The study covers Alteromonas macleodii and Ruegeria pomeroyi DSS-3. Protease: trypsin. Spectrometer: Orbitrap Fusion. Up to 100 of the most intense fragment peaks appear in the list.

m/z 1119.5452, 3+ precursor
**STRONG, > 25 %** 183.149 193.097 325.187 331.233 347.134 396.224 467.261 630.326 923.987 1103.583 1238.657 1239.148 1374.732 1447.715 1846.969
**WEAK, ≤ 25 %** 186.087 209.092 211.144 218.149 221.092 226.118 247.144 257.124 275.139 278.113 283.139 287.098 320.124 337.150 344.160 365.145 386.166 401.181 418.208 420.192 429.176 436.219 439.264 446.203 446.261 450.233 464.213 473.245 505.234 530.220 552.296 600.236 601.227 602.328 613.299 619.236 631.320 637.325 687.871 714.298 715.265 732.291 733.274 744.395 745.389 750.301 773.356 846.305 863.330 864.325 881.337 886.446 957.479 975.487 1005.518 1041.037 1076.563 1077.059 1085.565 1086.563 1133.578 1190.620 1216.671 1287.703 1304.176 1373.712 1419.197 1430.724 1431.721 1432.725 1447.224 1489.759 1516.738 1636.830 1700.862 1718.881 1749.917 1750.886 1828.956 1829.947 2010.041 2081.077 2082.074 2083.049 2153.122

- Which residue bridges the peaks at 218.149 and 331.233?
  The difference is 113.084, which corresponds to leucine or isoleucine (L/I), residue mass 113.084.

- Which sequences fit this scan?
  GYGSVGNDMPINAAYPLFDSAIPQREFDLAK (firm)

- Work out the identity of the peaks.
  183.149  internal-PI-CO
186.087  internal-NA
193.097  a2
211.144  internal-PI
218.149  y2
221.092  b2
226.118  internal-PQ
257.124  internal-NAA
278.113  b3
287.098  internal-GND
325.187  internal-PIN
331.233  y3
337.150  a4
347.134  b4-H2O
365.145  b4
386.166  internal-VGND
396.224  internal-PINA
436.219  a5
446.203  b5-H2O
446.261  y4
464.213  b5
467.261  internal-PINAA
552.296  y9++
630.326  internal-PINAAY
687.871  y12++
732.291  b8-H2O
733.274  b8-NH3
745.389  y13++
750.301  b8
773.356  internal-PQREFD
863.330  b9-H2O
864.325  b9-NH3
881.337  b9
923.987  y16++
1005.518  y17++
1041.037  y18++
1076.563  y19++
1077.059  y19++ M+1
1085.565  y9-H2O
1086.563  y9-NH3
1103.583  y9
1133.578  y20++
1216.671  y10
1238.657  y22++
1239.148  y22++ M+1
1287.703  y11
1304.176  y23++
1374.732  y12
1447.224  y26++
1447.715  y26++ M+1
1489.759  y13
1636.830  y14
1749.917  y15
1828.956  y16-H2O
1829.947  y16-NH3
1846.969  y16
2010.041  y17
2081.077  y18
2082.074  y18 M+1

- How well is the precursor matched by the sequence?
  The calculated m/z equals 1119.5467; accordingly, the error equals -1.4 ppm.

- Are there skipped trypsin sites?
  Missed cleavages: 1; C-terminal to R25.

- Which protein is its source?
  Peptide/nickel/opine uptake family ABC transporter, periplasmic substrate-binding protein (SPO2995, Q5LP55, Ruegeria pomeroyi), residues 356 to 386.

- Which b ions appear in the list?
  b2, b3, b4, b5, b8 and b9.